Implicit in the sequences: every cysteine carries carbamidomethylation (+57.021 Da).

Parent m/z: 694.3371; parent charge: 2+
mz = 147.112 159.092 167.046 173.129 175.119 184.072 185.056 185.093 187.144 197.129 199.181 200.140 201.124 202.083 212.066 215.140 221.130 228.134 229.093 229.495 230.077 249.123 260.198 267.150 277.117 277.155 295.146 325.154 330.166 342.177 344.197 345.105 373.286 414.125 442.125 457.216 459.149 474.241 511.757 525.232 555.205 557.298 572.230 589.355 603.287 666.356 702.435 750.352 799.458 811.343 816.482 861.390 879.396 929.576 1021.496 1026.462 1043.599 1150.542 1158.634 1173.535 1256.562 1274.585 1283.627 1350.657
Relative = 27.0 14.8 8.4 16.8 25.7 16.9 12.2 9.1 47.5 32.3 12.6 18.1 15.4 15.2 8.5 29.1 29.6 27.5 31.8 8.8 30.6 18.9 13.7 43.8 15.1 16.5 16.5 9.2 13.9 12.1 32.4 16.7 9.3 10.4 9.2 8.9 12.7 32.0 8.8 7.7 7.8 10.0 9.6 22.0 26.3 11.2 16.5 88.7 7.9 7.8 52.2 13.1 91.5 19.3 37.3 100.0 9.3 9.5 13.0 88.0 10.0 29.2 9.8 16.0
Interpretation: ITFFEFENGQR 0.99
Modifications: none
Monoisotopic mass: 1386.6568 Da
Precursor error: +2.0 ppm
Explained intensity: 54%
Cleavages seen: 8 of 10
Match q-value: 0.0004
Neutral mass: 1386.660 Da
Order not shown by the fragments: N8-Q10
Labelled peaks:
  175.119 y1
  187.144 a2
  197.129 b2-H2O
  215.140 b2
  221.130 internal-TF-CO
  249.123 internal-TF
  267.150 internal-FF-CO
  277.117 internal-FE
  295.146 internal-FF
  344.197 b3-H2O
  457.216 y4-NH3
  474.241 y4
  525.232 internal-TFFE
  603.287 y5
  750.352 y6
  861.390 y7-H2O
  879.396 y7
  1026.462 y8
  1173.535 y9
  1256.562 y10-H2O
  1274.585 y10
Likely also present: NDDNINISEILK, charge 2, m/z 694.36; its peaks: y1 147.112, b2 230.077, y2 260.198, b3 345.105, b4 459.149, b5 572.230, y5 589.355, y6 702.435, y7 816.482, y10 1158.634

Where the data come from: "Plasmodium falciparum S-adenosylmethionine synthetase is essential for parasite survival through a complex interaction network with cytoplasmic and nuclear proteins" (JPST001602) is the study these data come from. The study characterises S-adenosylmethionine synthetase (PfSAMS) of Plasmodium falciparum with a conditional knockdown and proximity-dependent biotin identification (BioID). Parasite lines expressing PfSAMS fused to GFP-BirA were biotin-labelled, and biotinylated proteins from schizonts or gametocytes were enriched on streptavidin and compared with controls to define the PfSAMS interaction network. Sample details: organism: Plasmodium falciparum; strain: NF54; extract: streptavidin pull-down of biotinylated proteins; method: nanoLC-MS/MS Orbitrap Exploris 480 DDA positive mode. The protein sample was treated with trypsin for digestion. Fragmented by HCD.